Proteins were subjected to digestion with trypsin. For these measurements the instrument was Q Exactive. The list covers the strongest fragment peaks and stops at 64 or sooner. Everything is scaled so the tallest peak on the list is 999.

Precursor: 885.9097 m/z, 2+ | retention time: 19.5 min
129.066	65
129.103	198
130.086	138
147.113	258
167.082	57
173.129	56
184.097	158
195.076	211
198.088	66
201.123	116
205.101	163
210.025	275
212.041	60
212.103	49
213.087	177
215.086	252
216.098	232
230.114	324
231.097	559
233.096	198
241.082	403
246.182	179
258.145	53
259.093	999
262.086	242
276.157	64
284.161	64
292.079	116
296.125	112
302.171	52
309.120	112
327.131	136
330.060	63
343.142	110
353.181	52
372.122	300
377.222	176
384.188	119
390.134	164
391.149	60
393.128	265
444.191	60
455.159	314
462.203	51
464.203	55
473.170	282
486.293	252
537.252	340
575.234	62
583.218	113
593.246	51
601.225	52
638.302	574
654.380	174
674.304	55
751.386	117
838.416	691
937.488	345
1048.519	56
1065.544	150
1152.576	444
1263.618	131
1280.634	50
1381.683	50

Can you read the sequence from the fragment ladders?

The precursor sits at m/z 885.9097 with charge 2+, so the neutral mass is 1769.805 Da.

y ions: C-terminus first, starting mass water plus a proton (19.018):
y1 147.113: +128.095 = K
y2 246.182: +99.069 = V
y3 377.222: +131.040 = M
y4 537.252: +160.030 = C(+57.02)
y5 638.302: +101.050 = T
y6 751.386: +113.084 = L/I
y7 838.416: +87.030 = S
y8 937.488: +99.072 = V
y9 1065.544: +128.056 = Q
y10 1152.576: +87.032 = S
y11 1280.634: +128.058 = Q
y12 1381.683: +101.049 = T
Whole peptide (MH+) minus the last y ion: 389.13 = an unread stretch

b series | from N-terminus | start H+ (1.007):
b2 259.093: +258.086 = maybe E + E
b3 390.134: +131.041 = M

Together the steps give (258.086 Da)MTQSQVSLTC[Carbamidomethyl]MVK, with each open stretch written as its mass. Leu and Ile weigh the same, so both are written L.

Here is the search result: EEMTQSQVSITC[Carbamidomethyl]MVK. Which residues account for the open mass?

258.086 = EE (calculated 258.085)
Its calculated mass is 1769.800 Da, and the precursor gives 1769.805.

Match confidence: 99%
Fragment ions:
| m/z | ion |
|---|---|
| 147.113 | y(1) +K |
| 246.182 | y(2) +V |
| 377.222 | y(3) +M |
| 537.252 | y(4) +C[Carbamidomethyl] |
| 638.302 | y(5) +T |
| 751.386 | y(6) +I |
| 838.416 | y(7) +S |
| 937.488 | y(8) +V |
| 1065.544 | y(9) +Q |
| 1152.576 | y(10) +S |
| 1280.634 | y(11) +Q |
| 1381.683 | y(12) +T |
| 259.093 | b(2) +EE |
| 390.134 | b(3) +M |
| 129.103 | y(1)-18 |
| 130.086 | y(1)-17 |
| 1048.519 | y(9)-17 |
| 1263.618 | y(11)-17 |
| 241.082 | b(2)-18 |
| 372.122 | b(3)-18 |
| 473.170 | b(4)-18 |
| 601.225 | b(5)-18 |
| 231.097 | a(2) |
| 173.129 | internal SI-28 |
| 198.088 | internal QS-18 |
| 201.123 | internal SI |
| 205.101 | internal MT-28 |
| 212.103 | internal TQ-18 |
| 215.086 | internal MT-18 |
| 216.098 | internal QS |
| 230.114 | internal TQ |
| 233.096 | internal MT |
| 262.086 | internal TC[Carbamidomethyl] |
| 284.161 | internal SIT-18 |
| 292.079 | internal C[Carbamidomethyl]M |
| 302.171 | internal SIT |
| 391.149 | internal C[Carbamidomethyl]MV |
| 393.128 | internal TC[Carbamidomethyl]M |
| 462.203 | internal SITC[Carbamidomethyl] |